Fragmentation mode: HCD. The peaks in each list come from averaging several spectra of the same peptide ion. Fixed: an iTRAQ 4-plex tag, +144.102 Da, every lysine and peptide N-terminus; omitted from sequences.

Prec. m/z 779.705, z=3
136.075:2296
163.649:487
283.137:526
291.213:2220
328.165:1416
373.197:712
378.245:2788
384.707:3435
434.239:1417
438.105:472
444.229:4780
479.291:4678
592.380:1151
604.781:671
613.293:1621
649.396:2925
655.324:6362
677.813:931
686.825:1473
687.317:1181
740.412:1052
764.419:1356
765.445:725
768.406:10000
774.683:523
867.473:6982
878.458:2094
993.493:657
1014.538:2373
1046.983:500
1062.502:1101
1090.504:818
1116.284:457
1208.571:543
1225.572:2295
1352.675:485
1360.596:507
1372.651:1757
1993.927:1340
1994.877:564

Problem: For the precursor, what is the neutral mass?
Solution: M = (m/z − 1.00728) × 3 = 2336.093 Da.

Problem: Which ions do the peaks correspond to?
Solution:
- 136.075: Imm-Y
- 283.137: internal NAP
- 291.213: y1
- 373.197: b2
- 378.245: y2
- 444.229: b3
- 479.291: y3
- 592.380: y4
- 613.293: y10-H3PO4(2+)
- 649.396: y5
- 655.324: b5
- 686.825: y11-H3PO4(2+)
- 687.317: y11-H3PO4(2+) 13C
- 740.412: a6
- 764.419: y6
- 768.406: b6
- 867.473: b7
- 878.458: y7
- 993.493: y8
- 1014.538: b8
- 1062.502: y9-H3PO4
- 1225.572: y10-H3PO4
- 1372.651: y11-H3PO4

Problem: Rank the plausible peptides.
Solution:
1. NNAPNLVFYS(ph)DNDGLTSK, 99%

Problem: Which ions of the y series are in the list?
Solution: y1, y2, y3, y4, y5, y6, y7 and y8.

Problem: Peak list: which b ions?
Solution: b2, b3, b5, b6, b7 and b8.

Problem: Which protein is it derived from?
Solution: Eukaryotic translation initiation factor 2-alpha kinase PK4 (PK4, C6KTB8), residues 2309 to 2326.

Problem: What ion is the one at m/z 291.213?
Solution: At m/z 291.213: y1, corresponding to the last residue (K), charge 1+.